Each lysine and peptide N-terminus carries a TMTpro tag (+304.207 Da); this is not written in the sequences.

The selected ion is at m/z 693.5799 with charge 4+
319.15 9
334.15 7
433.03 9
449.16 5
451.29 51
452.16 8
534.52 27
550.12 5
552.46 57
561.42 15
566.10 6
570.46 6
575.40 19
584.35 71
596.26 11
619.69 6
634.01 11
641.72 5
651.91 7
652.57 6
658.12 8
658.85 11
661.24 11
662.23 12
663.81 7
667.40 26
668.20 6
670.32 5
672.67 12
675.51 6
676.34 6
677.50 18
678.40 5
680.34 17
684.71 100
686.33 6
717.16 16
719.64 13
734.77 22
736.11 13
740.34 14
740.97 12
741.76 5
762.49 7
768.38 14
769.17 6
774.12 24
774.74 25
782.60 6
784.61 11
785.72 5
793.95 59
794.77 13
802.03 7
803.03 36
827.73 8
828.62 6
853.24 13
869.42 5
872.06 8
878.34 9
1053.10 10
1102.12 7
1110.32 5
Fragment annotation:
451.29	y1
552.46	y2
853.24	y5
652.57	y8 2+
717.16	y9 2+
803.03	y11 2+
1053.10	y16 2+
596.26	b2
667.40	b3
584.35	b8 2+
641.72	b9 2+
670.32	b10 2+
734.77	b11 2+
827.73	b12 2+
793.95	y11-H2O 2+
869.42	b13-H2O 2+
878.34	b13 2+ or b5-H2O
452.16	y1 isotope
Best candidate: QYANDN[Deamidated]GVDGEWTYDDATK (0.55); QYAN[Deamidated]DNGVDGEWTYDDATK (0.35)
Source protein: Immunoglobulin G-binding protein G (spg, P06654)

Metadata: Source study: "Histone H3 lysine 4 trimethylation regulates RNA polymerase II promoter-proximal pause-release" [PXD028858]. The biological material was derived from Mus musculus. Experimental condition: strain: E14 embryonic stem cells, DPY30-mAID; material: cells; extract: immunoprecipitate; mixed conditions: vehicle (DMSO) 0 h and auxin 8 h; anti-RNA polymerase II and IgG control pull-downs. The protease used was trypsin. The peptide ions were fragmented by CID; the mass spectrometer was Orbitrap Fusion Lumos. Low-resolution MS/MS; allow 0.5 m/z on fragment masses.